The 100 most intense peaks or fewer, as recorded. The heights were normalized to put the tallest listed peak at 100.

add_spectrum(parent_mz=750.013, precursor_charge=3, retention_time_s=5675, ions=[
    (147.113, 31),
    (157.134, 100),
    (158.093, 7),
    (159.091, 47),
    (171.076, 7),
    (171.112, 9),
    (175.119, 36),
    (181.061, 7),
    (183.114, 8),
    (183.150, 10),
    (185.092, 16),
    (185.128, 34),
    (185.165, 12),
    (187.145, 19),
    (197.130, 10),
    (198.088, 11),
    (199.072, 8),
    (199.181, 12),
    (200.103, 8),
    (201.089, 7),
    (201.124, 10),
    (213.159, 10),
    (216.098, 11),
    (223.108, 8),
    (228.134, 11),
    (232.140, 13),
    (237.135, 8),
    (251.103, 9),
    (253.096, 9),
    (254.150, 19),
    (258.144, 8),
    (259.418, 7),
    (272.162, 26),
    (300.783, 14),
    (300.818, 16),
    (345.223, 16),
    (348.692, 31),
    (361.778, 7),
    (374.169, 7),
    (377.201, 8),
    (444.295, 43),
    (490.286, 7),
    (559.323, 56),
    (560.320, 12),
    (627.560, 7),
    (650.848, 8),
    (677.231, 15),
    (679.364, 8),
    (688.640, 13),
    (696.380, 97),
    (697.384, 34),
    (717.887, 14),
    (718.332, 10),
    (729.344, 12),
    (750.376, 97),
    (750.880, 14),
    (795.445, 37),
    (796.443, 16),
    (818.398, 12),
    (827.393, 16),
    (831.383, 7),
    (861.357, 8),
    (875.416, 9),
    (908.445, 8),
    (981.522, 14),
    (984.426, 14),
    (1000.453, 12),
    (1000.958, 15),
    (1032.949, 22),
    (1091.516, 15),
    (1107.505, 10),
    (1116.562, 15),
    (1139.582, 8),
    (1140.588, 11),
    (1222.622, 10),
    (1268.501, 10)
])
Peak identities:
ion	m/z
a2	157.13
y1-NH3	158.09
W immonium	159.09
internal-LG	171.11
y1	175.12
internal-IS-H2O	183.11
b2	185.13
internal-VL-CO	185.17
internal-IS	201.12
internal-VL	213.16
internal-SY-CO	223.11
y2	232.14
internal-VH	237.14
internal-SY	251.10
b3-H2O	254.15
b3	272.16
y3	345.22
y6 2+	348.69
y4	444.30
y5	559.32
y6-NH3	679.36
y17 3+	688.64
y6	696.38
y6 isotope	697.38
y7	795.45
y7 isotope	796.44
y14-H2O 2+	818.40
y14 2+	827.39
b7	861.36
y8	981.52
y10	1139.58
y10 isotope	1140.59
Possible peptides:
#1 AISYC(cam)HETM(ox)TGWVHDVLGR, 99%
Modified residues: carbamidomethylation on C5 and oxidation on M9
Calculated mass: 2247.0201 Da
Bond coverage: 13 of 18
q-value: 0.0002

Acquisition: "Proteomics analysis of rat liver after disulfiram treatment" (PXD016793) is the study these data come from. The sample material stems from Rattus norvegicus. Protein cleavage by trypsin. Acquisition details: instrument Q Exactive, fragmentation HCD.